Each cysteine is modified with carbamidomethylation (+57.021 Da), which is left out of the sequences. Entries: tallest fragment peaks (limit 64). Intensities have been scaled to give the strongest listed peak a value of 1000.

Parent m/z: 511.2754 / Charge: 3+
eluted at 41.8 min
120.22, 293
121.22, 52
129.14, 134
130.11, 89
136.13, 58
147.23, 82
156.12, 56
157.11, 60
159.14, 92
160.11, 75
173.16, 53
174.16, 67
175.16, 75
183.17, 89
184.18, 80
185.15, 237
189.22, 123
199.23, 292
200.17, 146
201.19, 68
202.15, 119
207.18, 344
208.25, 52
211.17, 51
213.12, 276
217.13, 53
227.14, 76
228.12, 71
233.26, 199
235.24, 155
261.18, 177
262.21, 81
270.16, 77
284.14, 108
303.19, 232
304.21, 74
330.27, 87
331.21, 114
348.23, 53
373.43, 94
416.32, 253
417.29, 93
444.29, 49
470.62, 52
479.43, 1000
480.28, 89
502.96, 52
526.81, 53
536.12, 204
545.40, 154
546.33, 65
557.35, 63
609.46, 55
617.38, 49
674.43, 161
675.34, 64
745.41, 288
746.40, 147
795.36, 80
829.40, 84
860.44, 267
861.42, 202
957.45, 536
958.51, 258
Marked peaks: none made
Ranked matches: no peptide assigned

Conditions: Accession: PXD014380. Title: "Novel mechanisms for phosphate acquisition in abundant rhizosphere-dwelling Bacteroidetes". Biological source: Flavobacterium sp. 316. Conditions of this sample: strain: DSM2064 (UW101); treatment: phosphate deplete; dose: 50 µM KH2PO4; medium: Minimal A medium with glucose. Protein digestion was performed with trypsin. Mass spectrometer used: Orbitrap Fusion ETD. MS2 resolution: low (0.5 m/z tolerance).